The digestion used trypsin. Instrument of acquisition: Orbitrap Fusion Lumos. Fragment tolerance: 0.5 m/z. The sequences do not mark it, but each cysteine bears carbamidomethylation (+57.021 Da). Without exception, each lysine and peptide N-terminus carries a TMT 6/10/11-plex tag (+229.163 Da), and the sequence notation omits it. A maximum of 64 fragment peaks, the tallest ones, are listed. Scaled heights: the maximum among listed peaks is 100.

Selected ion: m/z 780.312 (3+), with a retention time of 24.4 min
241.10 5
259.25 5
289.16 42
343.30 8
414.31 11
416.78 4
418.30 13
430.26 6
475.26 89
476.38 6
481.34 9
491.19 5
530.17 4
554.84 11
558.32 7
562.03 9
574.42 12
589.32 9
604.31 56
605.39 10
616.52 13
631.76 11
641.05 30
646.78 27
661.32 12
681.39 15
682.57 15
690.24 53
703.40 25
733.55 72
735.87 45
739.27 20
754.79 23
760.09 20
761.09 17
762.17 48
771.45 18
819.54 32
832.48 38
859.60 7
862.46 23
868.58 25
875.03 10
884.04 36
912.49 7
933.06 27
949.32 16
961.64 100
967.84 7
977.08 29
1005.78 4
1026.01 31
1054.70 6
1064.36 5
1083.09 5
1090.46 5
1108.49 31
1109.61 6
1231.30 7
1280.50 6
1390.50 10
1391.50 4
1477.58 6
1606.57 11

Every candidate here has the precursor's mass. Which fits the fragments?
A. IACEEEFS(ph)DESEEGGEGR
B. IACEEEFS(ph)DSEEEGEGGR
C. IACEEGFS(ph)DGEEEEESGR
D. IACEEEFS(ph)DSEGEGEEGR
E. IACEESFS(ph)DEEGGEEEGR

B

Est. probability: 99%
Assignments:
- 961.64: b14 2+ or b6
- 475.26: y5
- 733.55: y7
- 604.31: y6
- 289.16: y3
- 832.48: b5
- 819.54: b12-H3PO4 2+
- 1026.01: b15 2+
- 1108.49: b7
- 641.05: y12-H3PO4 2+
- 977.08: b15-H3PO4 2+
- 646.78: b9-H3PO4 2+
- 933.06: b13 2+
- 703.40: b4
- 868.58: b12 2+
- 862.46: y8
- 739.27: b10 2+
- 949.32: y9
- 616.52: y11 2+
- 418.30: y4
- 574.42: b3
- 414.31: b2
- 1606.57: b11
- 554.84: b7 2+
- 1390.50: b9
- 605.39: y6 isotope
- 589.32: b8-H3PO4 2+
- 481.34: b6 2+
- 343.30: b1
- 912.49: b14-H3PO4 2+
- 1231.30: y11
- 859.60: b12-H2O 2+
- 1054.70: b16 2+
- 1109.61: b7 isotope
- 476.38: y5 isotope
- 1477.58: b10
- 1280.50: y12-H3PO4
- 1064.36: y10
- 1083.09: b17 2+
- 1090.46: b7-H2O
- 416.78: b5 2+
- 1391.50: b9 isotope
- 1005.78: b16-H3PO4 2+